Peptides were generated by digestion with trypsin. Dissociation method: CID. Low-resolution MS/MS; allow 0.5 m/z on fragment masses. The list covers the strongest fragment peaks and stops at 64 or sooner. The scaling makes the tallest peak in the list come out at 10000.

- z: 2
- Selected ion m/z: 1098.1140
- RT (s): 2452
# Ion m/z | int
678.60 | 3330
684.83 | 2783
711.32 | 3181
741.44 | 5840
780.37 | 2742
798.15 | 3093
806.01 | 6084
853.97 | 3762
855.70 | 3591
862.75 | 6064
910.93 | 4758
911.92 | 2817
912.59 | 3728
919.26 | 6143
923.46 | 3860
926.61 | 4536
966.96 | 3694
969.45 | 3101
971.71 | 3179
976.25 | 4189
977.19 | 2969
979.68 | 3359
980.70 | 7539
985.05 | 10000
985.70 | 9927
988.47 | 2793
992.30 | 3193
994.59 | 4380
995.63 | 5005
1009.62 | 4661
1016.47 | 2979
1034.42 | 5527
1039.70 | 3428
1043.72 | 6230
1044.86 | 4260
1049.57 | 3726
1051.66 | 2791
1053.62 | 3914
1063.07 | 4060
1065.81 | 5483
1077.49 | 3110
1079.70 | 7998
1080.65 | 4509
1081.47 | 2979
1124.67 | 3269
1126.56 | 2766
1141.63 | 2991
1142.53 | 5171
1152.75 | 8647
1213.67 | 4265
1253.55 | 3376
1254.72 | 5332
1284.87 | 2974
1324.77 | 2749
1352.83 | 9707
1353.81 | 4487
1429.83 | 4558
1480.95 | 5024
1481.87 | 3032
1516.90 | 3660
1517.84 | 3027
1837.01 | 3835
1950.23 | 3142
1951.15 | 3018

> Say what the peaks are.
y9+ = 1043.72 | y11+ +QI = 1284.87 | y18++ = 985.05 | b10+ = 1039.70 | b11+ +I = 1152.75 | b13+ +TV = 1352.83 | b14+ +Q = 1480.95 | b17+ +NLE = 1837.01 | b18+ +I = 1950.23 | a13+ = 1324.77 | y9+ isotope = 1044.86 | b13+ isotope = 1353.81 | b14+ isotope = 1481.87 | b18+ isotope = 1951.15

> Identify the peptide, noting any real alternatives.
LLPGRMGGEQITVQNLEIVK 0.99

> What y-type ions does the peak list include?
y9, y11 and y18.